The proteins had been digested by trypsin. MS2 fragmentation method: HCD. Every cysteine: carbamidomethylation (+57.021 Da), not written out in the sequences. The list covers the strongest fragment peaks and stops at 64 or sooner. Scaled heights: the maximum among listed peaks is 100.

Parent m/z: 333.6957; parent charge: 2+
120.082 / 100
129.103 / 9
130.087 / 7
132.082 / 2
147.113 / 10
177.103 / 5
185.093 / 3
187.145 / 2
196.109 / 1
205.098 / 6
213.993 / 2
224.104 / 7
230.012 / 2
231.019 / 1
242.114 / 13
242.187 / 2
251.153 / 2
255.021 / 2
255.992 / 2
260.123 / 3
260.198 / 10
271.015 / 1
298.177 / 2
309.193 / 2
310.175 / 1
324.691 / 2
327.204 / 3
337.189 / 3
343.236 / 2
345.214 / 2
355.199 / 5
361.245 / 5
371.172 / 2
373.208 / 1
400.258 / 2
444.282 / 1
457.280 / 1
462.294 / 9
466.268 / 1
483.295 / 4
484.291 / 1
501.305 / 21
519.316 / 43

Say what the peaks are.
147.113 y1, 260.198 y2, 361.245 y3, 462.294 y4, 519.316 y5, 205.098 b2, 129.103 y1-H2O, 130.087 y1-NH3, 242.187 y2-H2O, 343.236 y3-H2O, 444.282 y4-H2O, 501.305 y5-H2O, 251.153 y5-H2O²⁺, 177.103 a2, 324.691 precursor-H2O²⁺, 242.114 internal-GTT-H2O, 260.123 internal-GTT, 373.208 internal-GTTL, 120.082 immonium F

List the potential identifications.
FGTTLK (prob. 98%)

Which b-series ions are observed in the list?
b2.

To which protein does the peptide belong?
Antizyme inhibitor 1 (AZIN1, O14977), residues 170 to 175 (shared; other genes: 1).

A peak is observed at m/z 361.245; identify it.
m/z 361.245 is identified as y3, representing the last 3 residues (TLK), charge 1+.